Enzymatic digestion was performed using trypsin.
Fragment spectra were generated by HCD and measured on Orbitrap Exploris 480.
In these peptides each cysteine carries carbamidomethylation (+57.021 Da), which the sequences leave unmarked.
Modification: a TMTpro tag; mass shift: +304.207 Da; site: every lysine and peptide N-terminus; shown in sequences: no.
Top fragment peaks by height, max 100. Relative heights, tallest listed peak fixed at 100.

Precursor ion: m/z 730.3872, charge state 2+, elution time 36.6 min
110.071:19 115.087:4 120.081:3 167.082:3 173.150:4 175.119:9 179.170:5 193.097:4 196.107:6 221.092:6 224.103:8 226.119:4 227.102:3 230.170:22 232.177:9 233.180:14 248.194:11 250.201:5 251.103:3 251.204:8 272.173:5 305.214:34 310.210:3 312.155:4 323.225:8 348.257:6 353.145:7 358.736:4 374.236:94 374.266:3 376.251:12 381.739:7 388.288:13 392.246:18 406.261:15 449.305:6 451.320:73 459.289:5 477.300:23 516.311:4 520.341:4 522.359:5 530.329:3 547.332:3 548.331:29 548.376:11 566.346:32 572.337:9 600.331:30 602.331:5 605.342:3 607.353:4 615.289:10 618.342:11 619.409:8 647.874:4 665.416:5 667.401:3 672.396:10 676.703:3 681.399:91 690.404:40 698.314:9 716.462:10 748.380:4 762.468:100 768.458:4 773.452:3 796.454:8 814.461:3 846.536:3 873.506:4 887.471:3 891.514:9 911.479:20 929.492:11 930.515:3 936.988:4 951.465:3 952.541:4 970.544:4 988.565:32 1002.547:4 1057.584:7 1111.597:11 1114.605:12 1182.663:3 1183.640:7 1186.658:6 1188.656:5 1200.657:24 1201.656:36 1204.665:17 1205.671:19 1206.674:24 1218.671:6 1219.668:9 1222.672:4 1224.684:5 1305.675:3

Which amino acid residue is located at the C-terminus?
Residue: lysine (K).

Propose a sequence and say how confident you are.
S[Phospho]PEPVDK (99%)

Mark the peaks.
y1	451.320
y2	566.346
y3	665.416
y4	762.468
y4²⁺	381.739
y5	891.514
y6	988.565
b3	698.314
y5-H2O	873.506
b3-H3PO4	600.331
b5-H3PO4	796.454
b6-H3PO4	911.479
precursor-H3PO4²⁺	681.399
internal PVD	312.155
tag ion	305.214

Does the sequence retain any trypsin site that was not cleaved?
It has none.

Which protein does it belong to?
Nischarin (NISCH, Q9Y2I1), residues 1284 to 1290.

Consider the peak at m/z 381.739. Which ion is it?
m/z: 381.739 | Ion: y4²⁺ | Description: the last 4 residues (PVDK), charge 2+